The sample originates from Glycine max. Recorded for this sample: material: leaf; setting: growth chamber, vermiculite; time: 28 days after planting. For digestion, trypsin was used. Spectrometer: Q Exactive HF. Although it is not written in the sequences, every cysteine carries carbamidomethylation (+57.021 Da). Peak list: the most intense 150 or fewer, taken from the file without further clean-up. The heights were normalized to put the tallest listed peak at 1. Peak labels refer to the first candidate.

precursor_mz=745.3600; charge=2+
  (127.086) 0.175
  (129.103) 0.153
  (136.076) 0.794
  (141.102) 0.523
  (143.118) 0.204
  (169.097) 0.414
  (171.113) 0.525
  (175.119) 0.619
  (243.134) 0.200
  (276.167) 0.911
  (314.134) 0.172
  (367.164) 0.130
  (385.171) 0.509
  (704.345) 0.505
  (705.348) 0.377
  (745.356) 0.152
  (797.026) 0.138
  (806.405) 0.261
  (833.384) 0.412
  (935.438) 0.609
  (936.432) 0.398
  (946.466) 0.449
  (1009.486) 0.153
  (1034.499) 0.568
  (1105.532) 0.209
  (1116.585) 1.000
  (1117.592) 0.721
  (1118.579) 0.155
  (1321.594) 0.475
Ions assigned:
141.102  a2
143.118  int AV-CO
169.097  b2
171.113  int AV
175.119  y1
276.167  y2
314.134  int PSE
367.164  b4-H2O
385.171  b4
745.356  precursor++
806.405  y7
935.438  y8
1034.499  y9
1105.532  y10
Rank 1: APSEAVETVTNDTR
Assignment confidence: 99%
Alternative assignments: none close
Mods: none
Chemical formula: C60H100N18O26
Calculated monoisotopic mass: 1488.7056 Da
Matched intensity: 49%
Bonds covered: 7 of 13
Neutral mass: 1488.705 Da
Order not fixed by the main ion series: A1-P2, S3-E4, T8-D12